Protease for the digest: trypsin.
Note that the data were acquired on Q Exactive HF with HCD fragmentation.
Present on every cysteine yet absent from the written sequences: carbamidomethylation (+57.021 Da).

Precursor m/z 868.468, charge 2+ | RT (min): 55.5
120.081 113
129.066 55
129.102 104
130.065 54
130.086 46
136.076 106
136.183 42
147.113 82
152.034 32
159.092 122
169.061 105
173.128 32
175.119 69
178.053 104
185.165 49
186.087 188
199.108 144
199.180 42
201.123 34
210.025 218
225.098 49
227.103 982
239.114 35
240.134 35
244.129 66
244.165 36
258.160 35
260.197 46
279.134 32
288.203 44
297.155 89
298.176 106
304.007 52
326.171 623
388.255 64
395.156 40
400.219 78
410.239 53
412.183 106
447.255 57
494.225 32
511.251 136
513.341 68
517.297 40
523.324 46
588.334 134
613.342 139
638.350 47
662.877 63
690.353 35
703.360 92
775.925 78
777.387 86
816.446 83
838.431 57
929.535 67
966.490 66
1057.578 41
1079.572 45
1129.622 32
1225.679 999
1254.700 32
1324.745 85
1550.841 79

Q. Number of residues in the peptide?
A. 17 residues.

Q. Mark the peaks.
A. int. GA at 129.066, y1-H2O at 129.102, y1-NH3 at 130.086, y1 at 147.113, b2-NH3 at 169.061, b2 at 186.087, int. PE-CO at 199.108, int. PE at 227.103, y2 at 260.197, int. PAQ at 297.155, int. PEV at 326.171, y4 at 388.255, b4-NH3 at 395.156, int. PAQL at 410.239, b4 at 412.183, b5-NH3 at 494.225, b5 at 511.251, y5 at 517.297, int. PAQLL at 523.324, y6 at 588.334, y12++ at 613.342, int. PAQLLD at 638.350, y13++ at 662.877, y7 at 703.360, y15++ at 775.925, y8 at 816.446, y9 at 929.535, y12 at 1225.679, y13 at 1324.745, y15 at 1550.841

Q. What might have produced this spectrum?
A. GQPEVPAQLLDAEGAIK
Confidence in the match: secure, 99%
Other candidates: n/a

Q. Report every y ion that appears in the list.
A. y1, y2, y4, y5, y6, y7, y8, y9, y12, y13 and y15.